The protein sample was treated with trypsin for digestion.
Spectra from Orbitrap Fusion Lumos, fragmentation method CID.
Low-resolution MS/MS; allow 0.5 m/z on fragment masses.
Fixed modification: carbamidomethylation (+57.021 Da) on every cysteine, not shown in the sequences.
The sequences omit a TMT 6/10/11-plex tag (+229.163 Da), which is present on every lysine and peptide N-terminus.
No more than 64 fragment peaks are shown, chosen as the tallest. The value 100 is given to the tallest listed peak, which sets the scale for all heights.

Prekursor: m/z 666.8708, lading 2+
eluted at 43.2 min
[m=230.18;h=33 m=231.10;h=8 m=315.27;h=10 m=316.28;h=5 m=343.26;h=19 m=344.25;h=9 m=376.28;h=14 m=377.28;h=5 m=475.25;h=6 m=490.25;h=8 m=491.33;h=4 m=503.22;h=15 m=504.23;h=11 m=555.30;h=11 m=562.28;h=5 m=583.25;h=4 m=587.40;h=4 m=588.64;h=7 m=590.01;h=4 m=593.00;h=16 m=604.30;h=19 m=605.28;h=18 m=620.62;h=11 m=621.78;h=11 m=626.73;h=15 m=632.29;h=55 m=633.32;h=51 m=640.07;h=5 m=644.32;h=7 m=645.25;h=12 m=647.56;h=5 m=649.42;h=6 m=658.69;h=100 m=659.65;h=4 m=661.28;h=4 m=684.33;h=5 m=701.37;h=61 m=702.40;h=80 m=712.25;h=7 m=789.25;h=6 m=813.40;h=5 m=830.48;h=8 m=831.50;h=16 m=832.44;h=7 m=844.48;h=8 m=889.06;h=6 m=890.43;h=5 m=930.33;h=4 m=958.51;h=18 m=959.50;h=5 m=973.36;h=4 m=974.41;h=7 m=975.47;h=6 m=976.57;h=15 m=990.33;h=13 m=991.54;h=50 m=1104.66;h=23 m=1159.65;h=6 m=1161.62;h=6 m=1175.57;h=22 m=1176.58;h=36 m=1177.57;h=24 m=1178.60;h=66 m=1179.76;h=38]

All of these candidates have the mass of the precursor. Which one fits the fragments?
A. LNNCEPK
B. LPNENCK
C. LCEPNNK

The answer is C.

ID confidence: almost certain
Annotation: a1 = 315.27, b1 = 343.26, y1 = 376.28, y1 M+1 = 377.28, a2 = 475.25, y2 = 490.25, b2 = 503.22, y3 or a3 = 604.30, b3 = 632.29, precursor-NH3++ = 658.69, y4-NH3 = 684.33, y4 = 701.37, y5-NH3 = 813.40, y5 = 830.48, y6-NH3 = 973.36, y6 = 990.33